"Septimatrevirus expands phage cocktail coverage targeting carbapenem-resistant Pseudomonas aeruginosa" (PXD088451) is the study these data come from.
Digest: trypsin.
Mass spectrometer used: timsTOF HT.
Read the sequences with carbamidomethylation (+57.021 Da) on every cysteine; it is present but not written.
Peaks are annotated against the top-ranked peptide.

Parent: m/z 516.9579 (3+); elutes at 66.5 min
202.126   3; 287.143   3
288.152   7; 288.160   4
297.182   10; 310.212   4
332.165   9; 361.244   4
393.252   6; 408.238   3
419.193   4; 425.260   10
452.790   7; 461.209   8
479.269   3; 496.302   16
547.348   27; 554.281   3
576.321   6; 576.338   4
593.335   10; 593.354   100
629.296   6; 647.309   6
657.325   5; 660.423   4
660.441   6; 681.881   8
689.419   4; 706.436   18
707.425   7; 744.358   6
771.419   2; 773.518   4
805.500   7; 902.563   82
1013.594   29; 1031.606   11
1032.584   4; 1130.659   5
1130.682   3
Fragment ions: {"425.260": "y3", "496.302": "y4", "593.354": "y5", "297.182": "y5++", "706.436": "y6", "805.500": "y7", "902.563": "y8", "1031.606": "y9", "1130.659": "y10", "681.881": "y12++", "288.152": "b3", "419.193": "b4", "647.309": "b6", "744.358": "b7", "408.238": "y3-NH3", "479.269": "y4-NH3", "576.321": "y5-NH3", "689.419": "y6-NH3", "1013.594": "y9-H2O", "629.296": "b6-H2O", "310.212": "PVL internal", "332.165": "VTM internal", "461.209": "TMVE internal"}
Peptide candidates:
#1 SVTMVEPVLPAHLR, probability 0.99
Modifications: none
Formula: C69H117N19O19S
Mass error: +1.6 ppm
Bonds covered: 10 of 13
Order taken from the database: S1-V2, H12-R14